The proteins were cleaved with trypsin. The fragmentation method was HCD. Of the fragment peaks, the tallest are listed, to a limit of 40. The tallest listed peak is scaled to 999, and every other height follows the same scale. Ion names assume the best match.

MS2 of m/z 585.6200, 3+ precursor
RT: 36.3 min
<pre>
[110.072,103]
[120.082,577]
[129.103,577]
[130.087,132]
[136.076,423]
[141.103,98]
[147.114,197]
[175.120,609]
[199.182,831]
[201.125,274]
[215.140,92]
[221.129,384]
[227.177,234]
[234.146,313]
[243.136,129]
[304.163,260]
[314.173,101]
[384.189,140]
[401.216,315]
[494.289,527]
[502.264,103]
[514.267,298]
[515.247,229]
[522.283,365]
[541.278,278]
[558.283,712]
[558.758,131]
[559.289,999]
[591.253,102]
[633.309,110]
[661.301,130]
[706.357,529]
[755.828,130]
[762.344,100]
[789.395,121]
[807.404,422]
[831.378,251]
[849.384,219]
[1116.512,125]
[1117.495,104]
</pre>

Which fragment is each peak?
mz,ion
175.120,y1 +R
304.163,y2 +E
401.216,y3 +P
502.264,y4 +T
559.289,y5 +G
706.357,y6 +F
807.404,y7 +T
514.267,b4
661.301,b5 +M(+15.99)
762.344,b6 +T
849.384,b7 +S
384.189,y3-NH3
541.278,y5-H2O
789.395,y7-H2O
831.378,b7-H2O
633.309,a5
201.125,internal VT
215.140,internal EI-CO
243.136,internal EI
120.082,imm F

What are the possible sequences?
DREIM(+15.99)TSVTFGTPER, probability 0.99

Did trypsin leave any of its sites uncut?
The missed-cleavage count is 1, with no cut after R2.

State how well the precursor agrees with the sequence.
The calculated m/z comes out at 585.6174, for an error of +4.4 ppm.

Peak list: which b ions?
b4, b5, b6 and b7.

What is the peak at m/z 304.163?
The ion at m/z 304.163 is y2, corresponding to the last 2 residues (ER), charge 1+.